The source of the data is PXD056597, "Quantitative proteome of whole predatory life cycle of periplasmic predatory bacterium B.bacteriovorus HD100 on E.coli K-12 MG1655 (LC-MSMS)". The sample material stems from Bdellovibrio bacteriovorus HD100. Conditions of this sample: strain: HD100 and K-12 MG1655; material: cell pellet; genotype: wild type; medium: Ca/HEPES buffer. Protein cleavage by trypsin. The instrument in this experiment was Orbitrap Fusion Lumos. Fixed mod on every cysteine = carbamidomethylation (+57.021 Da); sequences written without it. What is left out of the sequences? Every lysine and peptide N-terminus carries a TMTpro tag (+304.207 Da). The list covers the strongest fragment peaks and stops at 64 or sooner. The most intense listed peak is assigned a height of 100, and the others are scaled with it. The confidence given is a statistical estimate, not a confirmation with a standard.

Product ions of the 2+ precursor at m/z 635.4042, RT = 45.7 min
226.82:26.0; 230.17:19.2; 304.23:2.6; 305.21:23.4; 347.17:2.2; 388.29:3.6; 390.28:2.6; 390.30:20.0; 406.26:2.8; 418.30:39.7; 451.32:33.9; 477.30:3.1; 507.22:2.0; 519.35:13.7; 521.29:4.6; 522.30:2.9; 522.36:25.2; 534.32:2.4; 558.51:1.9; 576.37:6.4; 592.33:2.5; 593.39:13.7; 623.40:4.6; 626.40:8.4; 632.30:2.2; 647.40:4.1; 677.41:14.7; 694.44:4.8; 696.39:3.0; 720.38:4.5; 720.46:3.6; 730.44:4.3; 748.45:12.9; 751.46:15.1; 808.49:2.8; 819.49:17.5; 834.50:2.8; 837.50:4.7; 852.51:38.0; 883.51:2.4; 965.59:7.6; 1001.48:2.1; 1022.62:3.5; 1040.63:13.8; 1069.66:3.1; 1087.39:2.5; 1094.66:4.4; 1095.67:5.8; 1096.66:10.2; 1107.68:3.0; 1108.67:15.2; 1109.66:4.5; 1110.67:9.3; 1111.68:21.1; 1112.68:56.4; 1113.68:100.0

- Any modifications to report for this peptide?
  No modifications to list.

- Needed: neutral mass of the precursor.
  1268.794 Da, i.e. (m/z − 1.00728) × 2.

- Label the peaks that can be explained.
  - y1+ +K, 451.32
- y2+ +A, 522.36
- y3+ +A, 593.39
- y4+ +T, 694.44
- y5+ +G, 751.46
- y6+ +T, 852.51
- b1+ +I, 418.30
- b2+ +T, 519.35
- b3+ +G, 576.37
- b4+ +T, 677.41
- b5+ +A, 748.45
- b6+ +A, 819.49
- y6-H2O+, 834.50
- b5-H2O+, 730.44
- a1+, 390.30
- a5+, 720.46
- parent-H2O++, 626.40
- tag ion, 305.21

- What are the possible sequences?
  ITGTAAK (confidence 99%)